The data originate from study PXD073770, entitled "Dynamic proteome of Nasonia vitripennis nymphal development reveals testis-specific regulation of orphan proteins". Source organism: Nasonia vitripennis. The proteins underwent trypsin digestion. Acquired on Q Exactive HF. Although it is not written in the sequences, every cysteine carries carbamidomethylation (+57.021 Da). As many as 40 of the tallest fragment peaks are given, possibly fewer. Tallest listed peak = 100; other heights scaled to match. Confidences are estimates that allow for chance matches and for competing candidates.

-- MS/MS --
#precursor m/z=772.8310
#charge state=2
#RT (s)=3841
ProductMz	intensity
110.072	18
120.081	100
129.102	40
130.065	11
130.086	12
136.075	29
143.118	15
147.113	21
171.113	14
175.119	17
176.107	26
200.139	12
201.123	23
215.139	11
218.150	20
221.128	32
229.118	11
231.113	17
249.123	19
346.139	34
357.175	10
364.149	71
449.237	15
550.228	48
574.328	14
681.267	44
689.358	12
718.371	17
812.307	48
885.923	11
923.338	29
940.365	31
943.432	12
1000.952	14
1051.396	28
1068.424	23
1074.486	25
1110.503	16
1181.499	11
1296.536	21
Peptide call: FTDLQQMMGCDAK
ID confidence: confident, 99%
Formula: C63H101N17O22S3; Precursor error: +0.3 ppm; Intensity explained: 72%; Cleavages seen: 9 of 12; Residues whose order the peaks leave open: F1-T2, G9-D11
Peak assignments: 147.113 = y1; 218.150 = y2; 550.228 = y5; 681.267 = y6; 812.307 = y7; 940.365 = y8; 1068.424 = y9; 1181.499 = y10; 1296.536 = y11; 249.123 = b2; 364.149 = b3; 129.102 = y1-H2O; 130.086 = y1-NH3; 200.139 = y2-H2O; 201.123 = y2-NH3; 923.338 = y8-NH3; 1051.396 = y9-NH3; 231.113 = b2-H2O; 346.139 = b3-H2O; 221.128 = a2; 229.118 = internal-DL; 357.175 = internal-DLQ; 120.081 = imm. F